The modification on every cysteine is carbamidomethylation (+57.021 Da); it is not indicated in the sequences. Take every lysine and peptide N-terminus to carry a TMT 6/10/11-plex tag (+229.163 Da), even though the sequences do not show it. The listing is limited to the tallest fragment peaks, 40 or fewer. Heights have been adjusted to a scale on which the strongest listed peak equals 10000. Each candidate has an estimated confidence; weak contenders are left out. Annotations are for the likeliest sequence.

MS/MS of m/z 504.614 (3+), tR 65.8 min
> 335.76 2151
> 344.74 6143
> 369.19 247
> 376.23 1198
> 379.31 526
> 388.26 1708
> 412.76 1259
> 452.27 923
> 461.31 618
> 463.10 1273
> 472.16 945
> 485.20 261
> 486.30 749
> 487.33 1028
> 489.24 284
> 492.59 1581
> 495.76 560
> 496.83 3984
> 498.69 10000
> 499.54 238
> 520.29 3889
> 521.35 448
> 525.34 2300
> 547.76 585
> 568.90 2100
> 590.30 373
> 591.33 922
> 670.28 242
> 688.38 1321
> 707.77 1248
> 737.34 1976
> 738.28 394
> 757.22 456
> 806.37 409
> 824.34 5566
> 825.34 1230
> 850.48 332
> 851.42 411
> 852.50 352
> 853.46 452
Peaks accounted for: y1 +K = 376.23; y3 +GS = 520.29; y4 +A = 591.33; y5 +P = 688.38; y5^2 = 344.74; y6^2 +S = 388.26; b2 +MQ = 489.24; b3 +T = 590.30; b4 +F = 737.34; b5 +S = 824.34; b5^2 = 412.76; b7^2 +PA = 496.83; b8^2 +G = 525.34; b9^2 +S = 568.90; y5-H2O^2 = 335.76; b2-NH3 = 472.16; b5-H2O = 806.37; b6-H2O^2 = 452.27; precursor-H2O^3 = 498.69; y3+i = 521.35; b4+i = 738.28; b5+i = 825.34
ID: MQTFSPAGSK
Est. probability: 99%
Bonds covered: 8 of 9
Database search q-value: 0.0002
Protein: Laminin subunit alpha-5 (LAMA5, O15230)
Protein positions: 2472-2481
Protein's organism: Homo sapiens
Order not shown by the fragments: M1-Q2

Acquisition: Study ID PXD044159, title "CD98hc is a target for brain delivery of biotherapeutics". The material is from Homo sapiens. The protein sample was treated with trypsin for digestion. Instrument: Orbitrap Fusion (fragmentation by CID). Fragment tolerance: 0.5 m/z.